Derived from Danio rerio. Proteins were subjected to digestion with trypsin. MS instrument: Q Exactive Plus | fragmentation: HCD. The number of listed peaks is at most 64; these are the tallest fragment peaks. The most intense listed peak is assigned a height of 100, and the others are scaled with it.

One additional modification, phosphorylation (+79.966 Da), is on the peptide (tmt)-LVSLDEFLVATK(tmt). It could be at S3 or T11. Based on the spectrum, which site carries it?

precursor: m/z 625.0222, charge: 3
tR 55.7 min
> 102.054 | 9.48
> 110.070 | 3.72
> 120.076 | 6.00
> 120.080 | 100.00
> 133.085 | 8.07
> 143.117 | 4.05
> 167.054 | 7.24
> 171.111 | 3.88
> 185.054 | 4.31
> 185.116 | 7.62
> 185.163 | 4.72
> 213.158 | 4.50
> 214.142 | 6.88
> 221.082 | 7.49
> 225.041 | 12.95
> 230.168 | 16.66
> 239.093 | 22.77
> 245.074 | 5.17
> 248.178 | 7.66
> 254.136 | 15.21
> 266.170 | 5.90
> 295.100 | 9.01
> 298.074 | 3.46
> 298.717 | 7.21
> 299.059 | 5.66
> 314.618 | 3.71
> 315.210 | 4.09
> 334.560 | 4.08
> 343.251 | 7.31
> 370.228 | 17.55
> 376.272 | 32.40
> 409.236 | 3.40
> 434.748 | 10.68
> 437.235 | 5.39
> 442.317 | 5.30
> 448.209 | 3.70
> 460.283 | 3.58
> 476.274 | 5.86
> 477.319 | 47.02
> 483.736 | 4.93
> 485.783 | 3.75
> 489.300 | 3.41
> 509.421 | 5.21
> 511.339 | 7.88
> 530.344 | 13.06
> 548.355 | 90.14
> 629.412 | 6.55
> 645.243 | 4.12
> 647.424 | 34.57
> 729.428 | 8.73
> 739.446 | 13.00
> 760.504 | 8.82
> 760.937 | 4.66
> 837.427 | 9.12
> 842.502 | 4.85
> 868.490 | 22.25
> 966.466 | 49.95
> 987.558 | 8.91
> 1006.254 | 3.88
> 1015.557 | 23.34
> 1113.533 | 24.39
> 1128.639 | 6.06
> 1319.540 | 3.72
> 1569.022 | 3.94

The peptide is (tmt)-LVS(ph)LDEFLVATK(tmt); the site is S3. Compatible with y_2 at 477.319, y_3 at 548.355 and b_6 at 966.466: S3. Not compatible: T11.

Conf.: 0.99
Fragment ions:
- imm E, 102.054
- imm F, 120.080
- VA-CO internal, 143.117
- VA internal, 171.111
- LV-CO internal, 185.163
- LV internal, 213.158
- tag ion, 230.168
- DE internal, 245.074
- y_3-NH3²⁺, 266.170
- y_4-H2O²⁺, 315.210
- b_1, 343.251
- y_1, 376.272
- b_2, 442.317
- y_2, 477.319
- b_3-H3PO4, 511.339
- y_3-H2O, 530.344
- y_3, 548.355
- y_4-H2O, 629.412
- y_4, 647.424
- b_5-H3PO4, 739.446
- y_5, 760.504
- b_5, 837.427
- b_6-H3PO4, 868.490
- b_6, 966.466
- b_7-H3PO4, 1015.557
- b_7, 1113.533
- b_8-H3PO4, 1128.639